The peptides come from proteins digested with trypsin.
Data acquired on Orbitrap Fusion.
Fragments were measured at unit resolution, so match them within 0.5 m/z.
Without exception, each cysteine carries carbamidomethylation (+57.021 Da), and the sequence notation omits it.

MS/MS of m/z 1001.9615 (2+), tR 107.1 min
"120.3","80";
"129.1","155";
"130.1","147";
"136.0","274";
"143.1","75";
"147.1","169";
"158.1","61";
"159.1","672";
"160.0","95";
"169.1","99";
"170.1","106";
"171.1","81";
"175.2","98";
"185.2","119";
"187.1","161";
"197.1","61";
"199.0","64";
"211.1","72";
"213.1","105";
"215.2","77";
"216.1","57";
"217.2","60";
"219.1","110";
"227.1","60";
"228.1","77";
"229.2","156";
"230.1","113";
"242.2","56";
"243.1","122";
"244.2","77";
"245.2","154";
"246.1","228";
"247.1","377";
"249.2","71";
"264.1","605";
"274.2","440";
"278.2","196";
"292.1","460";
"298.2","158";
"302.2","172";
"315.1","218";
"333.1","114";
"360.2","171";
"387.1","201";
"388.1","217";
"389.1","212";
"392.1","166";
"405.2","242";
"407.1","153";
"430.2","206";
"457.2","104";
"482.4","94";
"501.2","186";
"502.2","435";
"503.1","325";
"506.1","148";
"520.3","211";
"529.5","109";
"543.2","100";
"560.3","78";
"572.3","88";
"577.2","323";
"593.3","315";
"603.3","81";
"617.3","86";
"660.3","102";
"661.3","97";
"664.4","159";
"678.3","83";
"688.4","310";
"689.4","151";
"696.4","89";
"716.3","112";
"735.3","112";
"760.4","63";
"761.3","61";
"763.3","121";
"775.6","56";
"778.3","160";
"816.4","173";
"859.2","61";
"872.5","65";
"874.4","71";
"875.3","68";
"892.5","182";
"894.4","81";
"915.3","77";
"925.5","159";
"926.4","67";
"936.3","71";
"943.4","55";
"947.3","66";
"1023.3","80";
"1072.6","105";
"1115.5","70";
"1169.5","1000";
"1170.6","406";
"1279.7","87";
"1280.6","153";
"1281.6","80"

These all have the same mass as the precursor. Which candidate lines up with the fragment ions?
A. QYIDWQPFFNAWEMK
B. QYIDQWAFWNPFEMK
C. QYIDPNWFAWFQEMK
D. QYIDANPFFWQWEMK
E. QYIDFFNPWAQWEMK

The answer is A.

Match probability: 99%
Peak assignments: 129.1 [y1-H2O], 136.0 [imm. Y], 147.1 [y1], 159.1 [imm. W], 264.1 [a2], 274.2 [b2-H2O], 278.2 [y2], 292.1 [b2], 388.1 [b3-NH3], 405.2 [b3], 407.1 [y3], 502.2 [b4-H2O], 520.3 [b4], 593.3 [y4], 664.4 [y5], 678.3 [a5], 688.4 [b5-H2O], 760.4 [y6-H2O], 778.3 [y6], 816.4 [b6-H2O], 925.5 [y7], 926.4 [y7 M+1], 1072.6 [y8], 1169.5 [y9], 1170.6 [y9 M+1], 1280.6 [y10-NH3], 1281.6 [y10-NH3 M+1]